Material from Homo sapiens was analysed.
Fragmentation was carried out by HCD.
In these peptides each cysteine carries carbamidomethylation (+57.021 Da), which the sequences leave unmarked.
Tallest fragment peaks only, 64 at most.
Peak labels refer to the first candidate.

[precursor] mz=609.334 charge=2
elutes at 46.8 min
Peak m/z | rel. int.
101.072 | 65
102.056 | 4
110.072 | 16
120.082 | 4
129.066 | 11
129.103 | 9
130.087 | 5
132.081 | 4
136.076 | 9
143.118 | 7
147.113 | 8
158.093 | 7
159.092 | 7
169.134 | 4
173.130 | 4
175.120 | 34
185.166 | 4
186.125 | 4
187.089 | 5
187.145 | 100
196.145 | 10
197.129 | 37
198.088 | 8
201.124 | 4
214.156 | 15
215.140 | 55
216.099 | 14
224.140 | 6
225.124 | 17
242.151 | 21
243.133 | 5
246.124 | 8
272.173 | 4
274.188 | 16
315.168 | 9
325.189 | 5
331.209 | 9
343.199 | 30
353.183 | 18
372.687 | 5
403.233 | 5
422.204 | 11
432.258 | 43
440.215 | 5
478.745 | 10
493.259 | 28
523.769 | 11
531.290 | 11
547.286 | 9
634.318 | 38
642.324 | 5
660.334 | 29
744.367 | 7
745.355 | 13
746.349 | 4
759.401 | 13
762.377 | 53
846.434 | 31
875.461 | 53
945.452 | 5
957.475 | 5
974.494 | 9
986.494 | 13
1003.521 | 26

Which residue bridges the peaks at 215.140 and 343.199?
Observed difference: 128.059. Matching residue: glutamine (Q). Residue mass: 128.059.

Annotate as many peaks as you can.
101.07 immonium Q, 158.09 y1-NH3, 175.12 y1, 187.15 a2, 197.13 b2-H2O, 198.09 internal QS-H2O, 214.16 internal LQ-CO, 215.14 b2, 216.10 internal QS, 242.15 internal LQ, 274.19 y2, 325.19 b3-H2O, 331.21 y3, 343.20 b3, 372.69 y7-H2O++, 432.26 y4, 493.26 y9-H2O++, 547.29 y5, 634.32 y6, 744.37 y7-H2O, 745.36 y7-NH3, 762.38 y7, 875.46 y8, 986.49 y9-NH3, 1003.52 y9

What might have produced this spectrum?
TLQIQSDTGVR - high

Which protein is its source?
Serine hydroxymethyltransferase, cytosolic (SHMT1, P34896), residues 432 to 442.